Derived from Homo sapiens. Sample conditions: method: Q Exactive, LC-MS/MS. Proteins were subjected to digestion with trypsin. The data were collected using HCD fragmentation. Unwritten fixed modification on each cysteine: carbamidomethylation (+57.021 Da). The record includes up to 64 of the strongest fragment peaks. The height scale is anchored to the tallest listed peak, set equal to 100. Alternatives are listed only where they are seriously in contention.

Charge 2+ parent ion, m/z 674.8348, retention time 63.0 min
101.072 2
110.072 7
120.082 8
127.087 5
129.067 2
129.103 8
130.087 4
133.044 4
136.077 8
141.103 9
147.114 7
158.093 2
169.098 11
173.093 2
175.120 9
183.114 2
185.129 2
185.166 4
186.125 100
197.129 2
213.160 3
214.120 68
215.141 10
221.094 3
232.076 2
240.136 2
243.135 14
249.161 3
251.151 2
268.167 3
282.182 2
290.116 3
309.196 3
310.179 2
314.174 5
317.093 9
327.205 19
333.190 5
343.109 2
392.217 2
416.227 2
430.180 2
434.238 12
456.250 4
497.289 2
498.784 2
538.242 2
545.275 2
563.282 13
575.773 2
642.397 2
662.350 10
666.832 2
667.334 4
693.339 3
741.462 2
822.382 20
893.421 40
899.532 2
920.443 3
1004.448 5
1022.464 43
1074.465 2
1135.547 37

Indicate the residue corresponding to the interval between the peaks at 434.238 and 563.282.
A residue mass of 129.043, that of glutamine (Q) with deamidation, matches the observed gap of 129.044.

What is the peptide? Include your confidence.
NVIEACVQ[Deamidated]TGTR, 99%

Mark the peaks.
133.044 = imm(C(cam)), 158.093 = y1-NH3, 175.120 = y1, 185.166 = internal VI-CO, 186.125 = a2, 213.160 = internal VI, 214.120 = b2, 215.141 = internal IE-CO, 232.076 = internal AC, 243.135 = internal IE, 309.196 = b3-H2O, 310.179 = b3-NH3, 314.174 = internal IEA, 327.205 = b3, 333.190 = y3, 416.227 = y4-H2O, 434.238 = y4, 456.250 = b4, 545.275 = y5-H2O, 563.282 = y5, 662.350 = y6, 822.382 = y7, 893.421 = y8, 1004.448 = y9-H2O, 1022.464 = y9, 1135.547 = y10

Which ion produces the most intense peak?
Peak at m/z 186.125, assigned a2: the first 2 residues (NV), charge 1+, minus CO.

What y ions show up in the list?
y1, y3, y4, y5, y6, y7, y8, y9 and y10.

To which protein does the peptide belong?
3 beta-hydroxysteroid dehydrogenase type 7 (HSD3B7, Q9H2F3), residues 111 to 122.